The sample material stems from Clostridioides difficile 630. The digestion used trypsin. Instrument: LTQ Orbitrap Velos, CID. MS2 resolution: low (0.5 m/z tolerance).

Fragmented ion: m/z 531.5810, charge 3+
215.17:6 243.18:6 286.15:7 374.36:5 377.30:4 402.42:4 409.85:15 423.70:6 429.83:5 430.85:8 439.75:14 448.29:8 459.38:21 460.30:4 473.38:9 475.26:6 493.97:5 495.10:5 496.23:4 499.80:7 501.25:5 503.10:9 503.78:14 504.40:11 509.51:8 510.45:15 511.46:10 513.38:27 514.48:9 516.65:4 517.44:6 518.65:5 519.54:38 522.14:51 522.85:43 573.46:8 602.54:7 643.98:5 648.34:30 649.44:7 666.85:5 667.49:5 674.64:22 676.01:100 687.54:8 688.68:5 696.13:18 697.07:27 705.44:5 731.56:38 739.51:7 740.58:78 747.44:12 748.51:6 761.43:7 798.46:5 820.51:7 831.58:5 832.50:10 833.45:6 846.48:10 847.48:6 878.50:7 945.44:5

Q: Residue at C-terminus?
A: Lysine, written K.

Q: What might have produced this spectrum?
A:
- IEM(ox)DHGFVEAATEK | 0.99

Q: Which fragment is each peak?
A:
- a2, 215.17
- b2, 243.18
- y7(2+), 374.36
- y3, 377.30
- b7(2+), 423.70
- y4, 448.29
- b8(2+), 473.38
- y5, 519.54
- b10(2+), 573.46
- y11(2+), 602.54
- y6, 648.34
- y6 13C, 649.44
- y12(2+), 676.01
- y13-H2O(2+), 731.56
- y13(2+), 740.58
- y7, 747.44
- y7 13C, 748.51
- b7, 846.48
- b7 13C, 847.48
- b8, 945.44

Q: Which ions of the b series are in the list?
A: b2, b7, b8 and b10.

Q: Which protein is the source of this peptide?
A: UDP-N-acetylglucosamine 1-carboxyvinyltransferase (murA, Q18CL1), residues 143 to 156.